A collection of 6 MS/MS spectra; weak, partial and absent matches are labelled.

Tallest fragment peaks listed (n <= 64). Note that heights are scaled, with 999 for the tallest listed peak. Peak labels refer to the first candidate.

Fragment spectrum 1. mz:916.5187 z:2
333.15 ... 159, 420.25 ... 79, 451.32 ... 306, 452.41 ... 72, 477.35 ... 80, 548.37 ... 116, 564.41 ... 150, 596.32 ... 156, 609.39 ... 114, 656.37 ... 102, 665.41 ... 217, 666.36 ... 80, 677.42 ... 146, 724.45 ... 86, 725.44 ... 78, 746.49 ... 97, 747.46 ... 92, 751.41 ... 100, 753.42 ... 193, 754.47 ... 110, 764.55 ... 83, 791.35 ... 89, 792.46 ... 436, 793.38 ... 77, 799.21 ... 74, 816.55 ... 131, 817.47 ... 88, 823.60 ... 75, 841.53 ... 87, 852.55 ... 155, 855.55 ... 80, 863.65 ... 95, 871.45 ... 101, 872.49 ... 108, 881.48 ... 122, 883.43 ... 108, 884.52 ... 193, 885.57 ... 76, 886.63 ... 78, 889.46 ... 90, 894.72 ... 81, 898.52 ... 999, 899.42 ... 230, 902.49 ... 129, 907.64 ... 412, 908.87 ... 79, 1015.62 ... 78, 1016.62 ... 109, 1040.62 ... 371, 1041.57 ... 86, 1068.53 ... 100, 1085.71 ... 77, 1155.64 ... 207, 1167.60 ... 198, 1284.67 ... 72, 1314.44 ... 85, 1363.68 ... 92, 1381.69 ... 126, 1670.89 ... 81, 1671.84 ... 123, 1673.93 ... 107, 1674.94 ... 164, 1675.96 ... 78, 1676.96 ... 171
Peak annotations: y1+ +K[TMTpro] = 451.32, y2+ +L = 564.41, y3+ +T = 665.41, y4+ +V = 764.55, y6+ +EF = 1040.62, y7+ +N[Deamidated] = 1155.64, y8+ +E = 1284.67, b2+ +[TMTpro]-TA = 477.35, b3+ +A = 548.37, b4+ +E = 677.42, b5+ +N[Deamidated] = 792.46, b7+ +EF = 1068.53, b8+ +V = 1167.60, b10+ +TL = 1381.69, y4-H2O+ = 746.49, b10-H2O+ = 1363.68, precursor-H2O++ = 907.64, y1+ isotope = 452.41, y3+ isotope = 666.36, b5+ isotope = 793.38, y6+ isotope = 1041.57
Putative peptide: [TMTpro]-TAAEN[Deamidated]EFVTLK[TMTpro] (confidence 0.98)

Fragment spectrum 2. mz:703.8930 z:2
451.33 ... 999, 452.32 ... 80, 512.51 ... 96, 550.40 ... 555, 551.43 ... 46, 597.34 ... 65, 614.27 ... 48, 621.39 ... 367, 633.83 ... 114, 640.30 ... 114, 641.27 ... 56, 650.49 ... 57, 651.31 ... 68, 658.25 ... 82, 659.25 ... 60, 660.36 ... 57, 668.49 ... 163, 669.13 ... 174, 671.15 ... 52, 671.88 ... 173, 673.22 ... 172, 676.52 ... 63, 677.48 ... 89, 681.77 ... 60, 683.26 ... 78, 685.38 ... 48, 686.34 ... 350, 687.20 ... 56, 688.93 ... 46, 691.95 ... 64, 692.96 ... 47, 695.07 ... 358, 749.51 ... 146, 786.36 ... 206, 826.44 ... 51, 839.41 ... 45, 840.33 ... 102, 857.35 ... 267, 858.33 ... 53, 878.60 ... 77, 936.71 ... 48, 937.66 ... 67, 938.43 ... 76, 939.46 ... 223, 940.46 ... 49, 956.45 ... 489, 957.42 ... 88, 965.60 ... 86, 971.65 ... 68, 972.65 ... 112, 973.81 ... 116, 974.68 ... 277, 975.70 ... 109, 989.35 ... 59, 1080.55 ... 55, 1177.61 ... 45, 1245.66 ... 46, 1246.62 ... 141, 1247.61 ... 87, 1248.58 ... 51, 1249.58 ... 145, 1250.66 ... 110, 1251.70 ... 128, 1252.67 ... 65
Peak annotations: y1+ +K[TMTpro] = 451.33, y2+ +V = 550.40, y3+ +A = 621.39, y4+ +Q = 749.51, y5+ +E = 878.60, y6+ +S = 965.60, y7+ +D = 1080.55, y8++ +L = 597.34, b6+ = 658.25, b7+ +Q = 786.36, b8+ +A = 857.35, b9+ +V = 956.45, b6-H2O+ = 640.30, b8-H2O+ = 839.41, b8-NH3+ = 840.33, b9-H2O+ = 938.43, b9-NH3+ = 939.46, precursor-H2O++ = 695.07, y1+ isotope = 452.32, y2+ isotope = 551.43, b8+ isotope = 858.33, b9-NH3+ isotope = 940.46, b9+ isotope = 957.42
Putative peptide: VNLDSEQAVK[TMTpro] (confidence 0.99)

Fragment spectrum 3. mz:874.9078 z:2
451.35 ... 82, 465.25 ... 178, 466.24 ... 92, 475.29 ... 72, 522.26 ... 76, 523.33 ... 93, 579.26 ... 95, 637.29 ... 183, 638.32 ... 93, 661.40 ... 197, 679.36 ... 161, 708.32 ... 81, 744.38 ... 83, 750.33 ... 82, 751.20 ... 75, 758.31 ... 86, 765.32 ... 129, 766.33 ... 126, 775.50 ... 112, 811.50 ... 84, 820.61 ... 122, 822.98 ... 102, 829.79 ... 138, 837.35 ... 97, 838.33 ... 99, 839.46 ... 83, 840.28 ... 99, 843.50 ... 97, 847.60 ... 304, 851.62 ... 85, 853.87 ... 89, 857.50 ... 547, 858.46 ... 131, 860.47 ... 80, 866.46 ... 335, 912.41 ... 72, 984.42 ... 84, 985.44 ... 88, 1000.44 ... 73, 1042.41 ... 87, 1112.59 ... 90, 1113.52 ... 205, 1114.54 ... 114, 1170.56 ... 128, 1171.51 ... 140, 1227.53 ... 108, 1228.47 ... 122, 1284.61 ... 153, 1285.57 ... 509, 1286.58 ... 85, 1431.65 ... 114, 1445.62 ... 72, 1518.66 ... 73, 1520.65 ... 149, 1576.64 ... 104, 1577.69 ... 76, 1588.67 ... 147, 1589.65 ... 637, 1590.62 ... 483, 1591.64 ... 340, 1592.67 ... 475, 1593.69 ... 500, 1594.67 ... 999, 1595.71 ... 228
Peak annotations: y4+ = 466.24, y5+ +G = 523.33, y7+ +GG = 637.29, y8+ +A = 708.32, y9+ +G = 765.32, y10+ +F = 912.41, y13+ +GGS = 1113.52, y14+ +G = 1170.56, y15+ +G = 1227.53, y16+ +G = 1284.61, b1+ +[TMTpro]-C[Carbamidomethyl] = 465.25, b2+ +G = 522.26, b3+ +G = 579.26, b6+ +GGG = 750.33, b7+ +S = 837.35, b8+ +F = 984.42, b10+ +GA = 1112.59, y7+ isotope = 638.32, y13+ isotope = 1114.54
Putative peptide: [TMTpro]-C[Carbamidomethyl]GGGGGSFGAGGGFGSR (confidence 0.99)

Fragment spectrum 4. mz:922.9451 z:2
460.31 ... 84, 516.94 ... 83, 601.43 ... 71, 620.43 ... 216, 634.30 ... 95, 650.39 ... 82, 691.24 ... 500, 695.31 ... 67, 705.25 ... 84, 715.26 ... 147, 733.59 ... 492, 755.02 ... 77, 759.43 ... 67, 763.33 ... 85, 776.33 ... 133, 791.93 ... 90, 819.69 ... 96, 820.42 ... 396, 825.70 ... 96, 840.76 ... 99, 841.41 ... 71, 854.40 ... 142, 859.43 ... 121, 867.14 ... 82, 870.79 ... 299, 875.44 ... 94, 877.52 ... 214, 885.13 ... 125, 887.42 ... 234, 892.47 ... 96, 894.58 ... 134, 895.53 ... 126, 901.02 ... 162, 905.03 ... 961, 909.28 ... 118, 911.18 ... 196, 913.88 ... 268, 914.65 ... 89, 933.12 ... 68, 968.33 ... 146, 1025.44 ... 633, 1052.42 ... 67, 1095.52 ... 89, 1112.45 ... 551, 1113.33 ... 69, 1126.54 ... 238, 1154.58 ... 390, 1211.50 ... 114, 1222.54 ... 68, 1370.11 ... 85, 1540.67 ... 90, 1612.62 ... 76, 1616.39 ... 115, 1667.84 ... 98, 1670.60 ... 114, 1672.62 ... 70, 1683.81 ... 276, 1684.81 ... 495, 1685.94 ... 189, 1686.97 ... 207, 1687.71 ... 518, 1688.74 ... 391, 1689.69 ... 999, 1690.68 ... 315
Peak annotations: y8+ = 634.30, y9+ +G = 691.24, y10+ +Y = 854.40, y11+ +G = 911.18, y12+ +G = 968.33, y13+ +G = 1025.44, y14+ +S = 1112.45, b5+ = 620.43, b6+ +I = 733.59, b7+ +S = 820.42, b8+ +G = 877.52, b11+ +GGY = 1154.58, b12+ +G = 1211.50, b19+ = 1670.60, y14-NH3+ = 1095.52, b6-H2O+ = 715.26, b8-H2O+ = 859.43, a11+ = 1126.54, precursor-H2O++ = 913.88, y14+ isotope = 1113.33
Putative peptide: [TMTpro]-GGGGSISGGGYGSGGGSGGR (confidence 0.90)

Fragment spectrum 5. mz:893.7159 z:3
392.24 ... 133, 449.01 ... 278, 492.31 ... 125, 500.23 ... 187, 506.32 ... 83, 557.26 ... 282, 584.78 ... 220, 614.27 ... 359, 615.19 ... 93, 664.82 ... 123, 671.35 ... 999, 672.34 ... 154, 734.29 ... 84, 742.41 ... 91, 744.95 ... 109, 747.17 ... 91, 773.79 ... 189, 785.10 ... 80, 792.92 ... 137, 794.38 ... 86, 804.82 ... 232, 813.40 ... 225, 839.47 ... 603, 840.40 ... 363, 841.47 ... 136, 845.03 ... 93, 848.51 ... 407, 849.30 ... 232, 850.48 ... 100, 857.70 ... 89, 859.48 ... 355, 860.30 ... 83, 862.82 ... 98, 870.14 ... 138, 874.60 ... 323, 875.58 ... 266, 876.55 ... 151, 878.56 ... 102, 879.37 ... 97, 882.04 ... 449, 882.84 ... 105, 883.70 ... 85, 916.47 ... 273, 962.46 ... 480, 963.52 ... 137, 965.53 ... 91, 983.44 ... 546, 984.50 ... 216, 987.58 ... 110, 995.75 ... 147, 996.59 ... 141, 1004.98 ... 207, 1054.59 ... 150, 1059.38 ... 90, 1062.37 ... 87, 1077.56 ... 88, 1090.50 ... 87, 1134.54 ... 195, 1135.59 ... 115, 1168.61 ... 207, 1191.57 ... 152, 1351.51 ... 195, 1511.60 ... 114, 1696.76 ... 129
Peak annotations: y6+ = 500.23, y7+ +G = 557.26, y8+ +G = 614.27, y9+ +G = 671.35, y10+ +A = 742.41, y11+ +P = 839.47, y13+ +SG = 983.44, y13++ = 492.31, y14+ +A = 1054.59, y16+ +GG = 1168.61, y16++ = 584.78, y17++ +C[Carbamidomethyl] = 664.82, y18++ +C[Carbamidomethyl] = 744.95, y19++ +G = 773.79, y21++ +N[Deamidated]G = 859.48, y22++ +N = 916.47, b1+ +[TMTpro]-S = 392.24, b3+ +GG = 506.32, b7+ = 734.29, b8+ +N = 848.51, b9+ +N = 962.46, b10+ +N[Deamidated] = 1077.56, b11+ +G = 1134.54, b12+ +G = 1191.57, b13+ +C[Carbamidomethyl] = 1351.51, b14+ +C[Carbamidomethyl] = 1511.60, b15++ +G = 785.10, b16++ +G = 813.40, b17+ +A = 1696.76, b21++ = 1004.98, b24++ +GGG = 1090.50, y20-H2O++ = 792.92, y26++ or b10-H2O+ = 1059.38, y8+ isotope = 615.19, y9+ isotope = 672.34, y11+ isotope = 840.40, b9+ isotope = 963.52, y13+ isotope = 984.50, b11+ isotope = 1135.59
Putative peptide: [TMTpro]-SGGGGGGNNN[Deamidated]GGC[Carbamidomethyl]C[Carbamidomethyl]GGASGPAGGGGGGGPR (confidence 0.65); alternatively [TMTpro]-SGGGGGGN[Deamidated]NNGGC[Carbamidomethyl]C[Carbamidomethyl]GGASGPAGGGGGGGPR (confidence 0.20); alternatively [TMTpro]-SGGGGGGNN[Deamidated]NGGC[Carbamidomethyl]C[Carbamidomethyl]GGASGPAGGGGGGGPR (confidence 0.10)
These differ only in where the modification sits.

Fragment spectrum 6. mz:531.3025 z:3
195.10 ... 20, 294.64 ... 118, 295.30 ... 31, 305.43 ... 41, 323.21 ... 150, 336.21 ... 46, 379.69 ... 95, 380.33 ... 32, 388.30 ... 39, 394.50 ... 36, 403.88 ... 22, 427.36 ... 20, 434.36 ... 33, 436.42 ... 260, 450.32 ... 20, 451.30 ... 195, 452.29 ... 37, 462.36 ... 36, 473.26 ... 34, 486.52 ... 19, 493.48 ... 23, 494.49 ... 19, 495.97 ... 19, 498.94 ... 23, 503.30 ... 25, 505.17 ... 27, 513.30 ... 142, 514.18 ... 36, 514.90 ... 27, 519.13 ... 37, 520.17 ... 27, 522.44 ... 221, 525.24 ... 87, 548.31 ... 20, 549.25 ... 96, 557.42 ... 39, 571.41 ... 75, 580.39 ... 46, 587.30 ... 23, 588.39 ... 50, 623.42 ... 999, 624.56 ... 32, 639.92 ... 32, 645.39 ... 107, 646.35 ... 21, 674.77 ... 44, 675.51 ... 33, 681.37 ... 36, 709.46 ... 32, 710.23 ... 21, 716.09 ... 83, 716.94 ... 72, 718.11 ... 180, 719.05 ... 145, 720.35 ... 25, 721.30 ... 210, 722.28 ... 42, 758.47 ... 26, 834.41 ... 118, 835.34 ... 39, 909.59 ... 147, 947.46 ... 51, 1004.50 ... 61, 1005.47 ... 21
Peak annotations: y1+ +K[TMTpro] = 451.30, y2+ +H = 588.39, y2++ = 294.64, y3+ +G = 645.39, y3++ = 323.21, y4+ +L = 758.47, y4++ = 379.69, y5++ +I = 436.42, y7++ +GN[Deamidated] = 522.44, b2+ +[TMTpro]-ED = 549.25, b4+ +GN[Deamidated] = 721.30, b5+ +I = 834.41, b6+ +L = 947.46, b7+ +G = 1004.50, precursor-H2O+++ = 525.24, y1+ isotope = 452.29, y3+ isotope = 646.35, b4+ isotope = 722.28, b5+ isotope = 835.34, b7+ isotope = 1005.47
Putative peptide: [TMTpro]-EDGN[Deamidated]ILGHK[TMTpro] (confidence 0.98)

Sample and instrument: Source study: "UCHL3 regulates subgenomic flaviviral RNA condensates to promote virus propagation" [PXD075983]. Organism of origin: Homo sapiens. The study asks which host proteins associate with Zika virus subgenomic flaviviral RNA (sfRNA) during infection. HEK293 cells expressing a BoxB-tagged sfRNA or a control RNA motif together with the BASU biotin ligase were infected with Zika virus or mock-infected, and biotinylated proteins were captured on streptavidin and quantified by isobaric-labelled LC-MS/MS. Conditions of this sample: strain: HEK293; material: streptavidin pulldown of cell lysate; extract: biotinylated proteins (BASU proximity labelling, streptavidin enrichment); mixed conditions: ZIKV sfRNA-BoxB or control RNA motif, Zika virus or mock infection. Proteins were cut into peptides with trypsin. Which instrument and fragmentation? Q Exactive HF and CID. Fragment tolerance: 0.5 m/z.